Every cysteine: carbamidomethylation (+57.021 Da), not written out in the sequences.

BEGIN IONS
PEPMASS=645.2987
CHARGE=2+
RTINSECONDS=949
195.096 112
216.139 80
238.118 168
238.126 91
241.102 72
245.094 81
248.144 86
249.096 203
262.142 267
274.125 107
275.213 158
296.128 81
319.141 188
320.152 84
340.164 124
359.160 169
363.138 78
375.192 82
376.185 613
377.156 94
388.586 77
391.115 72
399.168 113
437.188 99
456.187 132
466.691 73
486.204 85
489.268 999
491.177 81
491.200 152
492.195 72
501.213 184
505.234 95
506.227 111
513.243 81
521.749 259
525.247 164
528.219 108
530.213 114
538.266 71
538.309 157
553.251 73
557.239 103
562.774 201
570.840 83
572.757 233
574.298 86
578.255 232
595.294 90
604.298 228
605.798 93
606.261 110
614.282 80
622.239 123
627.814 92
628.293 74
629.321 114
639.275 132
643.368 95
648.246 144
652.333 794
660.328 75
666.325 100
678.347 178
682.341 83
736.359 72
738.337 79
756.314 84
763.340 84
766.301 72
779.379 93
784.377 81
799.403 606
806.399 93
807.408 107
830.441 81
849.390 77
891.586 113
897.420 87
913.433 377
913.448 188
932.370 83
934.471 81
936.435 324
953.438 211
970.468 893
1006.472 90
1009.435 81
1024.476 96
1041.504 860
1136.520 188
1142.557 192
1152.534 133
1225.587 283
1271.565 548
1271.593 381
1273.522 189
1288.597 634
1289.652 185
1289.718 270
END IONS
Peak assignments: {"y2 +DK": 262.142, "y3 +N": 376.185, "y4 +L": 489.268, "y5 +Y": 652.333, "y6 +F": 799.403, "y7 +N": 913.448, "y8 +G": 970.468, "y9 +A": 1041.504, "y10 +T": 1142.557, "b2 +M(+15.99)T": 249.096, "b4 +AG": 377.156, "b5 +N": 491.200, "y3-NH3": 359.160, "y8-NH3": 953.438, "y9-NH3": 1024.476, "y10-H2O 2+": 562.774, "int GNF": 319.141, "int YLND": 506.227, "int NFYL": 538.266}
Putative peptide: M(+15.99)TAGNFYLNDK, 0.99
Modifications: oxidation on M1 | Formula: C56H84N14O19S | Intensity explained: 39% | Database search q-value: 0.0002

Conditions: The enzyme used for digestion was trypsin. Run on timsTOF Pro.